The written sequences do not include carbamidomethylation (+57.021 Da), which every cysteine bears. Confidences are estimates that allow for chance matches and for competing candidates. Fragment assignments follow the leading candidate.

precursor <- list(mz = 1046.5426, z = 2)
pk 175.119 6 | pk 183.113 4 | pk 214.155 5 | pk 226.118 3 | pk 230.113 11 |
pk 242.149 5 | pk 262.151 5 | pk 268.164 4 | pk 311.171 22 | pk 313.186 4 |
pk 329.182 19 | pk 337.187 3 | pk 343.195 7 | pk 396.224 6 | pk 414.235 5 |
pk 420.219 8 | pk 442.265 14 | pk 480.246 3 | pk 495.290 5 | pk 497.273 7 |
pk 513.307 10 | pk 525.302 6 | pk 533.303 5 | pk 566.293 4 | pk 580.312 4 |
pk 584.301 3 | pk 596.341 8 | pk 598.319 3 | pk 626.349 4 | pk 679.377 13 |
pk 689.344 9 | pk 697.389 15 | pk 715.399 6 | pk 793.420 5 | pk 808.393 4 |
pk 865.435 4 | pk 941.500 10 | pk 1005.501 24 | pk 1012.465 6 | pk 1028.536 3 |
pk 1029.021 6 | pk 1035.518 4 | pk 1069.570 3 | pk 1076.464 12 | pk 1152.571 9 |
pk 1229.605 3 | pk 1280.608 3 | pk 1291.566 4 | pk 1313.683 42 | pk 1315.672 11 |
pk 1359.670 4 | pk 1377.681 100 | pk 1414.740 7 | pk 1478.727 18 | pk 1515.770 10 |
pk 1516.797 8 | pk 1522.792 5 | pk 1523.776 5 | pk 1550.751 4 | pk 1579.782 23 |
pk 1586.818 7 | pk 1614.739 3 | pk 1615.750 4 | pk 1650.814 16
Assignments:
mz,ion
175.119,y1
262.151,y2
420.219,y4
533.303,y5
793.420,y7
1005.501,y9
1152.571,y10
1377.681,y12
689.344,y12^2
1478.727,y13
1579.782,y14
1650.814,y15
329.182,b3
442.265,b4
513.307,b5
715.399,b7
941.500,y9-CH4SO
1313.683,y12-CH4SO
1359.670,y12-H2O
1515.770,y14-CH4SO
1586.818,y15-CH4SO
183.113,b2-H2O
311.171,b3-H2O
495.290,b5-H2O
596.341,b6-H2O
697.389,b7-H2O
1069.570,b10-H2O
214.155,int. QI-CO
226.118,int. PQ
230.113,int. TQ
242.149,int. QI
313.186,int. QIA
343.195,int. TQI
414.235,int. TQIA
Hits:
#1 VTQIATTPQFPDM[Oxidation]ILSASR, very high, 99%
Modifications: oxidation on M13
Precursor mass error: +1.7 ppm
Intensity explained: 74%
Source protein: Small ribosomal subunit protein RACK1 (RACK1, P63244)

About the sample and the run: The sample analysed here came from Homo sapiens. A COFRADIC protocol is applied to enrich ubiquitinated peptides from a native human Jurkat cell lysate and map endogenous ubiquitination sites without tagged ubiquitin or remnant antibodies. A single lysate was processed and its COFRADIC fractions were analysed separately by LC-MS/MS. Experimental condition: run type: fraction series; strain: Jurkat; material: cell lysate; extract: ubiquitinated peptides (COFRADIC enrichment); method: Q Exactive. Ions fragmented via HCD.